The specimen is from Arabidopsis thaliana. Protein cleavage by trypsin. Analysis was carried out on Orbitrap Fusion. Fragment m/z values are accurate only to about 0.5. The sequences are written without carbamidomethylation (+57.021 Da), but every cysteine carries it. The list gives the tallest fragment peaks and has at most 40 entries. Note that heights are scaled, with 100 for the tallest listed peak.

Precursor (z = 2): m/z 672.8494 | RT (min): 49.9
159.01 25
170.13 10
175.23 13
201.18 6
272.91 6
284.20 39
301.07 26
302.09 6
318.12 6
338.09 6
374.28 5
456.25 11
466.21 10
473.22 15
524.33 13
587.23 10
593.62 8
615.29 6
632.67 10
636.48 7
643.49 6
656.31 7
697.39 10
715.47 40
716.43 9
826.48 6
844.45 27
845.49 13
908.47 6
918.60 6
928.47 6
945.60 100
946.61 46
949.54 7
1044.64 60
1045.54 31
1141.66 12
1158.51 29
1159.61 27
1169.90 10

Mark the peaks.
175.23	y1
715.47	y6
844.45	y7
945.60	y8
1044.64	y9
1158.51	y10
301.07	b2
456.25	y4-NH3
697.39	y6-H2O
826.48	y7-H2O
928.47	y8-NH3
1141.66	y10-NH3
284.20	b2-NH3
473.22	y4 or a4
716.43	y6 isotope
845.49	y7 isotope
946.61	y8 isotope
1045.54	y9 isotope

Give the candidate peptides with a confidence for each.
{"WNVTEEINALR": 0.99}

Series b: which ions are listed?
b2.

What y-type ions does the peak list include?
y1, y6, y7, y8, y9 and y10.